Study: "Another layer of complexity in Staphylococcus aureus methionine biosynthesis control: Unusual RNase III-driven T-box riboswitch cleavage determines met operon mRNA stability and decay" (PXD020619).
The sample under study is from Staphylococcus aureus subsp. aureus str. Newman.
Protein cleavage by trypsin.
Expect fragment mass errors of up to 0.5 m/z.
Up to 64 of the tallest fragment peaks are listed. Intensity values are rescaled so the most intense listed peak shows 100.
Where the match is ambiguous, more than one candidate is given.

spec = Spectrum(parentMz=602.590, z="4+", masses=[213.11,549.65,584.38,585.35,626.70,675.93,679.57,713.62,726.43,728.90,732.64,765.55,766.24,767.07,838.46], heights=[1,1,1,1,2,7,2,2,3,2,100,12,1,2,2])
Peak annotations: 675.93 y18^3, 713.62 y19^3 +L, 732.64 y20^3 +G, 765.55 y21^3 +V
Peptide call: IVGLFITHGHEDHIGGVPFLLK[Label:13C(6)15N(2)] [90%]
Chemical formula: C108[13C]6H175N27[15N]2O28
Bonds covered: 4 of 21
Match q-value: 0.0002
From protein: Ribonuclease J 1 (rnj1, Q99V09)
Location: 67-88